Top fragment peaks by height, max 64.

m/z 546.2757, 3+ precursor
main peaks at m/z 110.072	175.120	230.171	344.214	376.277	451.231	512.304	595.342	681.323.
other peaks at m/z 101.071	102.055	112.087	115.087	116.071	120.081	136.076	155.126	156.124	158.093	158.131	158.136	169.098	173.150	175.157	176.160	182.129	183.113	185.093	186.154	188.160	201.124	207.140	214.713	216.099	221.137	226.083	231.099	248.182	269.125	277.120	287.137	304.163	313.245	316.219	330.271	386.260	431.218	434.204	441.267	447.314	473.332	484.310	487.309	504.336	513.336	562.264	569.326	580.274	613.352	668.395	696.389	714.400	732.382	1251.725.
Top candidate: [TMT6plex]-NPATTNQTEFER
P(correct): 99%
Elemental formula: C66[13C]4H110N19[15N]O25
Calculated mass: 1635.8056 Da
Error: -0.2 ppm
Bonds covered: 10 of 11
From protein: Cyclin-dependent kinase 9 (CDK9, P50750)
Position in protein: 359-370
Stretches of unproven order: N6-Q7
Identified fragments: 175.120 = y1, 304.163 = y2, 451.231 = y3, 580.274 = y4, 681.323 = y5, 344.214 = b1, 441.267 = b2, 512.304 = b3, 613.352 = b4, 714.400 = b5, 158.093 = y1-17, 287.137 = y2-17, 434.204 = y3-17, 562.264 = y4-18, 595.342 = b4-18, 696.389 = b5-18, 316.219 = a1, 484.310 = a3, 169.098 = PA internal, 216.099 = TN internal, 231.099 = TE internal, 277.120 = EF internal, 101.071 = imm(Q), 102.055 = imm(E), 112.087 = imm(R-17), 120.081 = imm(F), 230.171 = intact tag

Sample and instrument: Taxonomy: Homo sapiens. Conditions of this sample: strain: iPSC line with NKX2-1 GFP and SFTPC tdTomato reporters; material: iPSC-derived alveolar epithelial type 2 cells; genotype: doxycycline-inducible KRAS G12D in AAVS1; extract: whole proteome; tmt mix: doxycycline vs vehicle. Protein digestion was performed with trypsin. These spectra were measured on Q Exactive HF-X. The peak lists were processed by MaxQuant, which moves fragments of known charge to their 1+ m/z.